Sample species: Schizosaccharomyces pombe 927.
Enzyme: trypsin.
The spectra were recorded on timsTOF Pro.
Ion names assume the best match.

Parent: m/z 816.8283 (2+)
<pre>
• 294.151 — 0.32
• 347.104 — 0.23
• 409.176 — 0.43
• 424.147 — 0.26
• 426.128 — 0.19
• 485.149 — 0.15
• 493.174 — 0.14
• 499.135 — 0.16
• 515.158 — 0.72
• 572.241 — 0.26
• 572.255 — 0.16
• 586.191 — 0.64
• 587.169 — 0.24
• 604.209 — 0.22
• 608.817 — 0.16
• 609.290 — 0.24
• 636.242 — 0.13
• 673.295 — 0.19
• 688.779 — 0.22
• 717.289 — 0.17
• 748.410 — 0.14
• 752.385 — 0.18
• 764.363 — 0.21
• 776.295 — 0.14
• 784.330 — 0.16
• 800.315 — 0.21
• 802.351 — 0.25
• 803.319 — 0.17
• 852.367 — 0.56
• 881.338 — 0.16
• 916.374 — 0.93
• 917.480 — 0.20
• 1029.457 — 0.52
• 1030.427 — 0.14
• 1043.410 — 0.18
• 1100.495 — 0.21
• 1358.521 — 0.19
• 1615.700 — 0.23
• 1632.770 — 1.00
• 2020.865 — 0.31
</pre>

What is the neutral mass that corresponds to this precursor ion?
Applying (m/z − 1.00728) × 2 yields 1631.642 Da.

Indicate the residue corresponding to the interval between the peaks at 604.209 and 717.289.
Difference 113.080, in line with leucine or isoleucine (L/I) (residue mass 113.084).

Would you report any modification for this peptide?
Yes. To be listed: carbamidomethylation on C3 and oxidation on M12.

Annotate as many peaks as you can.
294.151 y2, 409.176 y3, 572.241 y4, 673.295 y5, 916.374 y7, 1029.457 y8, 1100.495 y9, 604.209 b5, 717.289 b6, 609.290 y5-CH4SO, 1358.521 y11-NH3, 515.158 b4-H2O, 586.191 b5-H2O, 1043.410 b9-H2O, 347.104 int C[Carbamidomethyl]DA

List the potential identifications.
EQC[Carbamidomethyl]DAIDQTYDM[Oxidation]K
Reliability: near certain

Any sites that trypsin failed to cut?
The peptide contains none.